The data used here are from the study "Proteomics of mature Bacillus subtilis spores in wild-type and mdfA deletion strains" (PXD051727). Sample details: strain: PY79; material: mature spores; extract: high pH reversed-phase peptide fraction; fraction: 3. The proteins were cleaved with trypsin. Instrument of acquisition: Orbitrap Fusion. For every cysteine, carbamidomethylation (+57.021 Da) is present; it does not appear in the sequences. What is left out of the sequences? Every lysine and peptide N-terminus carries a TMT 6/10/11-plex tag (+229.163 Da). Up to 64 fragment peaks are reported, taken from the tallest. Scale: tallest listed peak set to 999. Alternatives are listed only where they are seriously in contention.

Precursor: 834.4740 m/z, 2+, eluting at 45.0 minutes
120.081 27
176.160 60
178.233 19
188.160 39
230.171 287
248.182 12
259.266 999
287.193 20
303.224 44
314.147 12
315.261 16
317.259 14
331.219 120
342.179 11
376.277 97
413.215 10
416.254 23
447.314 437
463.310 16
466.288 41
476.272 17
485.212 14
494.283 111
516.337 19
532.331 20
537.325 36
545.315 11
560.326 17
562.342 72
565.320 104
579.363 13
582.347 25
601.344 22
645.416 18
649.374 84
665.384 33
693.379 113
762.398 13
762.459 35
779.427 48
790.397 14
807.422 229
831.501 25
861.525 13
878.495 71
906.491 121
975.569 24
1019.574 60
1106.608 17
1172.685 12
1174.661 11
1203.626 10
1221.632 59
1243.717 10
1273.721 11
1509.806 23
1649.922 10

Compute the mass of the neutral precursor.
With 1.00728 as the proton mass, (m/z − 1.00728) × 2 = 1666.933 Da.

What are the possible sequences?
TYAQNVISN[+0.9840]AK
Estimated confidence: 99%

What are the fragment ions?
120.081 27 unknown
176.160 60 unknown
178.233 19 unknown
188.160 39 unknown
230.171 287 intact tag
248.182 12 unknown
259.266 999 unknown
287.193 20 unknown
303.224 44 a(1)
314.147 12 internal-AQN
315.261 16 unknown
317.259 14 unknown
331.219 120 b(1)
342.179 11 internal-QNV
376.277 97 y(1)
413.215 10 internal-AQNV
416.254 23 unknown
447.314 437 y(2)
463.310 16 unknown
466.288 41 a(2)
476.272 17 b(2)-H2O
485.212 14 unknown
494.283 111 b(2)
516.337 19 unknown
532.331 20 unknown
537.325 36 a(3)
545.315 11 y(3)-NH3
560.326 17 unknown
562.342 72 y(3)
565.320 104 b(3)
579.363 13 unknown
582.347 25 unknown
601.344 22 unknown
645.416 18 unknown
649.374 84 y(4)
665.384 33 a(4)
693.379 113 b(4)
762.398 13 unknown
762.459 35 y(5)
779.427 48 a(5)
790.397 14 b(5)-NH3
807.422 229 b(5)
831.501 25 unknown
861.525 13 y(6)
878.495 71 a(6)
906.491 121 b(6)
975.569 24 y(7)
1019.574 60 b(7)
1106.608 17 b(8)
1172.685 12 unknown
1174.661 11 y(9)
1203.626 10 b(9)-H2O
1221.632 59 b(9)
1243.717 10 unknown
1273.721 11 unknown
1509.806 23 unknown
1649.922 10 unknown